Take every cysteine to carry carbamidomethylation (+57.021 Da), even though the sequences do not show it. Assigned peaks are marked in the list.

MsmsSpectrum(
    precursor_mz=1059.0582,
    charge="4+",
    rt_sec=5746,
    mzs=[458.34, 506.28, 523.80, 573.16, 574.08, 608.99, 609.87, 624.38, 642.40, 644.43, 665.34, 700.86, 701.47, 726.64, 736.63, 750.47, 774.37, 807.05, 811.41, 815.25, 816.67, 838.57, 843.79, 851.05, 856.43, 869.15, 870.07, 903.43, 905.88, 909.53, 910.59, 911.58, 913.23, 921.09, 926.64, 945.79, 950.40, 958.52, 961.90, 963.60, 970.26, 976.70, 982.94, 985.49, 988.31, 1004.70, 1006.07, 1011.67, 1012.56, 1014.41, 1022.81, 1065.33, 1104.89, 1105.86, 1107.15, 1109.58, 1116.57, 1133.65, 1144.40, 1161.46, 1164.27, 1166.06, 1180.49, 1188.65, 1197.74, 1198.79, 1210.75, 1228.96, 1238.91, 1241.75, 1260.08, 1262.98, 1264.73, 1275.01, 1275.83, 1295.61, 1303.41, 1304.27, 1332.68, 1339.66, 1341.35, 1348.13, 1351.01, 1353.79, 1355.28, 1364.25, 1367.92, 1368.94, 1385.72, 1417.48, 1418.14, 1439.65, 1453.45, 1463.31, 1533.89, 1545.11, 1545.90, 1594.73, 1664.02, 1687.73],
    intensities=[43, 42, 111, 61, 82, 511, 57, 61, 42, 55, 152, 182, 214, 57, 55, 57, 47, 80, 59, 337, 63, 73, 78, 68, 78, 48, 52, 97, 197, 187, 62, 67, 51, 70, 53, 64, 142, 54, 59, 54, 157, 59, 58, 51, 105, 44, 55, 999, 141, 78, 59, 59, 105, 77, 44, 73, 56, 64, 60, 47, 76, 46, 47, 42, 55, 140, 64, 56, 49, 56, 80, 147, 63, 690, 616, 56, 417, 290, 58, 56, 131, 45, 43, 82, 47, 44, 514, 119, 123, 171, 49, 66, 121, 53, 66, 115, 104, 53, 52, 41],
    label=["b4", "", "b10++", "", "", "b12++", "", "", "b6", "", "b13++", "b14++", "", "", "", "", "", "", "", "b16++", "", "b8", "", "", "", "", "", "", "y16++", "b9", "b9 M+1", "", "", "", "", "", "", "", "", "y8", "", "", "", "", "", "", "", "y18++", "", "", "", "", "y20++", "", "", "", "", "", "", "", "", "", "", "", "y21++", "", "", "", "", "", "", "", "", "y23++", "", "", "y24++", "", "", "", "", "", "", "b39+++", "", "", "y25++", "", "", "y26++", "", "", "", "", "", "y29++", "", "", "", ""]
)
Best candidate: ARDDALPVAHVALAVEGPGWADPDNVVLHVANAIIGRYDR
Probability: 99%
Calculated mass: 4232.1879 Da; Precursor mass error: +3.7 ppm; Share of listed intensity explained: 45%; Cleavages seen: 18 of 39; Neutral mass: 4232.204 Da

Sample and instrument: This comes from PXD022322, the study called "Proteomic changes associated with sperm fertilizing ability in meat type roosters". Organism: Gallus gallus. The protein sample was treated with trypsin for digestion. The spectra were recorded on LTQ Orbitrap Velos. MS2 resolution: low (0.5 m/z tolerance).